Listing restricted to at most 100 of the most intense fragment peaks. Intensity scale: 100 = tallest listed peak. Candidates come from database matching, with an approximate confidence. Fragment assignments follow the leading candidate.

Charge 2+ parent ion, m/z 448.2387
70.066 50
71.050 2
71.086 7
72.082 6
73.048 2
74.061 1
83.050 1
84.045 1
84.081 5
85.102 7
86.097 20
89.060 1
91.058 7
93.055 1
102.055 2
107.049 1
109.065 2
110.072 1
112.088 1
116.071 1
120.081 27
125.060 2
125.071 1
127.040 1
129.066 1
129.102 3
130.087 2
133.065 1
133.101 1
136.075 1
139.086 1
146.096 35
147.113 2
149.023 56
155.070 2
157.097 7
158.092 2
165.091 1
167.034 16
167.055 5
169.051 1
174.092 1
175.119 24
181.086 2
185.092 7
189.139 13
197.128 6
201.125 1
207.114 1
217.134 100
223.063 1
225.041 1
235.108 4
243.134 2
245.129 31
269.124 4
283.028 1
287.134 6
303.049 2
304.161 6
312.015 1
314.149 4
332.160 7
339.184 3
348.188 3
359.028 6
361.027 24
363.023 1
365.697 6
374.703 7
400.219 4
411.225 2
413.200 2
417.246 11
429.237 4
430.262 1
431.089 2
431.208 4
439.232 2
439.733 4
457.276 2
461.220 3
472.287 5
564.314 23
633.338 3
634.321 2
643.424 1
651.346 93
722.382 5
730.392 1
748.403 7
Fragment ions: {"y1": 175.119, "y2": 304.161, "y3": 417.246, "y4": 564.314, "y5": 651.346, "y6": 722.382, "b1": 174.092, "b2": 245.129, "b3": 332.160, "y1-17": 158.092, "y2-17": 287.134, "y3-17": 400.219, "y5-18": 633.338, "y5-17": 634.321, "b3-18": 314.149, "b4-18": 461.220, "a1": 146.096, "a2": 217.134, "parent-18^2": 439.232, "internal-SF-28": 207.114, "internal-SF": 235.108, "internal-IE": 243.134, "immonium E-18": 84.045, "immonium L/I": 86.097, "immonium E": 102.055, "immonium R-17": 112.088, "immonium F": 120.081}
Possible identities: {"[+26.0157]-FASFIER": 0.75, "something else": 0.25}
Measured neutral mass: 894.463 Da

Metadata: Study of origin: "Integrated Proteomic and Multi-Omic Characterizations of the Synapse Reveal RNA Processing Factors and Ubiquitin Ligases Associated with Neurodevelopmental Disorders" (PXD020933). The study covers Homo sapiens and Mus musculus. PSD fractionation (sucrose/Triton/deoxycholate) or antibody immunoprecipitation from cortex lysate; SDS-PAGE, gel slices trypsin-digested, peptides extracted, stage-tip desalting; nanoLC (EASY-nLC1200) on Q Exactive Plus Orbitrap. Conditions of this sample: strain: hiPSC-derived induced neurons; material: induced neurons; time: 3 weeks; extract: postsynaptic density fraction. Peptides were generated by digestion with trypsin. Method used for fragmentation: HCD.